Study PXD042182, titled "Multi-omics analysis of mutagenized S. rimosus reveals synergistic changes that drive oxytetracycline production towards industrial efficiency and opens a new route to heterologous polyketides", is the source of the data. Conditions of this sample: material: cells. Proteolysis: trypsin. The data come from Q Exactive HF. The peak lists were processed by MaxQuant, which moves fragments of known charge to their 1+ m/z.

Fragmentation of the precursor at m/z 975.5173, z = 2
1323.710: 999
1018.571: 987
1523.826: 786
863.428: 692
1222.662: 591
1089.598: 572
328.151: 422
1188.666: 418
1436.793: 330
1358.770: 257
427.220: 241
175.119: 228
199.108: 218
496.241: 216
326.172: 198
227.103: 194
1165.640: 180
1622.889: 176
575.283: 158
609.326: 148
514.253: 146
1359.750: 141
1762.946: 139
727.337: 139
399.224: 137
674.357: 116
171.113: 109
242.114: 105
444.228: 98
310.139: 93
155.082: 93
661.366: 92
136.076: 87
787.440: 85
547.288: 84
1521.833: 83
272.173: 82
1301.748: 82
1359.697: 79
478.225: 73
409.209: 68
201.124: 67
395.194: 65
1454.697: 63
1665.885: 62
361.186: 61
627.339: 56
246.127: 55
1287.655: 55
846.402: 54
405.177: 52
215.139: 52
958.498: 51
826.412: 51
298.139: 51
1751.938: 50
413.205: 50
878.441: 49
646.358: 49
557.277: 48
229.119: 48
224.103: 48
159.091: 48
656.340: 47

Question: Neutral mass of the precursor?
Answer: The value is 1949.020 Da, the product of (m/z − 1.00728) and 2.

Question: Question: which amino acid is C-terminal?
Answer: Arginine (R).

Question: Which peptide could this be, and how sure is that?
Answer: TPEVSITGFPFLTQVASR
Certainty: very strong

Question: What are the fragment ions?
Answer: a2 (171.113), y1 (175.119), b2 (199.108), int(SI) (201.124), int(IT) (215.139), int(PE) (227.103), int(EV) (229.119), b3-H2O (310.139), int(PEV) (326.172), b3 (328.151), a4 (399.224), b4-H2O (409.209), int(PEVS) (413.205), b4 (427.220), b5-H2O (496.241), b5 (514.253), b6-H2O (609.326), b6 (627.339), y6 (661.366), y9 (1018.571), y10 (1165.640), y11 (1222.662), y12 (1323.710), y13 (1436.793), y14 (1523.826), y15 (1622.889), y16 (1751.938)

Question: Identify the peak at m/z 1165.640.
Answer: Identity of m/z 1165.640: y10 - the last 10 residues (FPFLTQVASR), charge 1+.

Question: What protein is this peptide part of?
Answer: DUF2993 domain-containing protein (SRIMR7_16600, A0ABY3Z0Z5), residues 46 to 63.

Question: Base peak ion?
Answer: m/z 1323.710 is identified as y12, representing the last 12 residues (TGFPFLTQVASR), charge 1+.